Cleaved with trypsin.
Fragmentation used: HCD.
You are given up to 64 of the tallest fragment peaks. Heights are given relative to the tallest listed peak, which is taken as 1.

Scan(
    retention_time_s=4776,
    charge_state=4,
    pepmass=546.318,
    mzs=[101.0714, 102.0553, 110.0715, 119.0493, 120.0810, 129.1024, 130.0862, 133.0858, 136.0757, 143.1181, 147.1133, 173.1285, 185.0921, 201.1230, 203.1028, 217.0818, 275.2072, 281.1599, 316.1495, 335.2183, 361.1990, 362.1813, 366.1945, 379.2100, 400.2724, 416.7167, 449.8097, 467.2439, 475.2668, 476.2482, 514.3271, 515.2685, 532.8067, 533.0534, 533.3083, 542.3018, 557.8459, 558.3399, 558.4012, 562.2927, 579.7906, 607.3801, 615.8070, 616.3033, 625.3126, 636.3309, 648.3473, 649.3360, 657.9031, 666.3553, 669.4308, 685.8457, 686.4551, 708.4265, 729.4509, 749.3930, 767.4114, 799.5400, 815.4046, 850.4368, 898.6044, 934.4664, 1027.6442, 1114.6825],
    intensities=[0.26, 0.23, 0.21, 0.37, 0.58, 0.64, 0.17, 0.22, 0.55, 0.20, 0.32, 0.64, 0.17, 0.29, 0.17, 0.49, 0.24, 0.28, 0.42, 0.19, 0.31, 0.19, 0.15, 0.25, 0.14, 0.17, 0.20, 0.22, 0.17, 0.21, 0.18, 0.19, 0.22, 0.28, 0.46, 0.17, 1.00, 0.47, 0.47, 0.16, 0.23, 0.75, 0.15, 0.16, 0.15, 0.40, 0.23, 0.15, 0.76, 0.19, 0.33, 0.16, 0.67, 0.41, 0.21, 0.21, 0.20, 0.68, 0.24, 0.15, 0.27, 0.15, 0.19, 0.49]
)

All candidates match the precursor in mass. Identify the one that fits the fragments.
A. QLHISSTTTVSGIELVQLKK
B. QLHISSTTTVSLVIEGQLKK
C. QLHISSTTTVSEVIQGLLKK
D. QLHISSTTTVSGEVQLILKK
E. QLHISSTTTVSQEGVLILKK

Choose C, QLHISSTTTVSEVIQGLLKK.

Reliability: secure, 99%
Explained peaks: 101.0714 (a1), 102.0553 (imm E), 110.0715 (imm H), 129.1024 (y1-H2O), 130.0862 (y1-NH3), 147.1133 (y1), 173.1285 (int IS-CO), 185.0921 (int TT-H2O), 201.1230 (int IS), 203.1028 (int TT), 217.0818 (int SE), 275.2072 (y2), 281.1599 (b5-H2O^2+), 316.1495 (int VSE), 335.2183 (y6-NH3^2+), 361.1990 (b3-H2O), 362.1813 (b3-NH3), 379.2100 (b3), 400.2724 (y7^2+), 449.8097 (y8^2+), 475.2668 (b4-NH3), 476.2482 (b9-H2O^2+), 514.3271 (y9^2+), 557.8459 (y10^2+), 558.4012 (y5), 562.2927 (b5-NH3), 607.3801 (y11^2+), 648.3473 (b6-H2O), 649.3360 (b6-NH3), 657.9031 (y12^2+), 666.3553 (b6), 669.4308 (y6-NH3), 686.4551 (y6), 708.4265 (y13^2+), 749.3930 (b7-H2O), 767.4114 (b7), 799.5400 (y7), 850.4368 (b8-H2O), 898.6044 (y8), 1027.6442 (y9), 1114.6825 (y10)